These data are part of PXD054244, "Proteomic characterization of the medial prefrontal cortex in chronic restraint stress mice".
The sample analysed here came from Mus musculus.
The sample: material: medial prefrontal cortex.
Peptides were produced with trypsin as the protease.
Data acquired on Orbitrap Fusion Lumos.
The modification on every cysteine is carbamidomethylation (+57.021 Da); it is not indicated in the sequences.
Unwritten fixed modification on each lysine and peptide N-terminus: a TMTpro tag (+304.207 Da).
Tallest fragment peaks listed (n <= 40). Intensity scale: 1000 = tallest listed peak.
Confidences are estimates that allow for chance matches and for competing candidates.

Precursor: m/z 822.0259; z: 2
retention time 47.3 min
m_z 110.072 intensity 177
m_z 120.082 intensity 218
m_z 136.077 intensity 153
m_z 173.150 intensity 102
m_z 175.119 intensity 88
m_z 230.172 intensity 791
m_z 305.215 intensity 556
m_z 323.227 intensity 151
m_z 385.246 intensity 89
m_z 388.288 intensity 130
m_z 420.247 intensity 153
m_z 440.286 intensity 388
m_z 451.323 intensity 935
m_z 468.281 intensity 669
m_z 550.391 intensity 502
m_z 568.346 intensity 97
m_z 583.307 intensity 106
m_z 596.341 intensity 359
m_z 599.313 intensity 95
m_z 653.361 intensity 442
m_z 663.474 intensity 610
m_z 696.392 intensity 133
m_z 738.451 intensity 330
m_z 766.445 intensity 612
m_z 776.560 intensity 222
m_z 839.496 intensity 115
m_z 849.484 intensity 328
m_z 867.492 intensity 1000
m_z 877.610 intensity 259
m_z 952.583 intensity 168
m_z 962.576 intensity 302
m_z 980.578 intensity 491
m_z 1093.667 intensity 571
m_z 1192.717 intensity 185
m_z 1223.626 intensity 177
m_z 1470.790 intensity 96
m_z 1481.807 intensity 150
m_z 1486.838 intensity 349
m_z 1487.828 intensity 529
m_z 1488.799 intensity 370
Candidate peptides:
#1 YQGLTILVK, secure
PTMs: only the fixed ones
Precursor mass error: +3.5 ppm
Intensity explained: 70%
Bond coverage: 8 of 8
Protein: Glutamate receptor ionotropic, NMDA 1 (Grin1, P35438)
Residues: 535-543
Neutral mass: 1642.037 Da
Fragment ions:
m_z 110.072 intensity 177 ann ?
m_z 120.082 intensity 218 ann ?
m_z 136.077 intensity 153 ann Imm-Y
m_z 173.150 intensity 102 ann ?
m_z 175.119 intensity 88 ann ?
m_z 230.172 intensity 791 ann ?
m_z 305.215 intensity 556 ann tag ion
m_z 323.227 intensity 151 ann ?
m_z 385.246 intensity 89 ann GLTI internal
m_z 388.288 intensity 130 ann ?
m_z 420.247 intensity 153 ann ?
m_z 440.286 intensity 388 ann a1
m_z 451.323 intensity 935 ann y1
m_z 468.281 intensity 669 ann b1
m_z 550.391 intensity 502 ann y2
m_z 568.346 intensity 97 ann a2
m_z 583.307 intensity 106 ann ?
m_z 596.341 intensity 359 ann b2
m_z 599.313 intensity 95 ann ?
m_z 653.361 intensity 442 ann b3
m_z 663.474 intensity 610 ann y3
m_z 696.392 intensity 133 ann ?
m_z 738.451 intensity 330 ann a4
m_z 766.445 intensity 612 ann b4
m_z 776.560 intensity 222 ann y4
m_z 839.496 intensity 115 ann a5
m_z 849.484 intensity 328 ann b5-H2O
m_z 867.492 intensity 1000 ann b5
m_z 877.610 intensity 259 ann y5
m_z 952.583 intensity 168 ann a6
m_z 962.576 intensity 302 ann b6-H2O
m_z 980.578 intensity 491 ann b6
m_z 1093.667 intensity 571 ann b7
m_z 1192.717 intensity 185 ann ?
m_z 1223.626 intensity 177 ann ?
m_z 1470.790 intensity 96 ann ?
m_z 1481.807 intensity 150 ann ?
m_z 1486.838 intensity 349 ann ?
m_z 1487.828 intensity 529 ann ?
m_z 1488.799 intensity 370 ann ?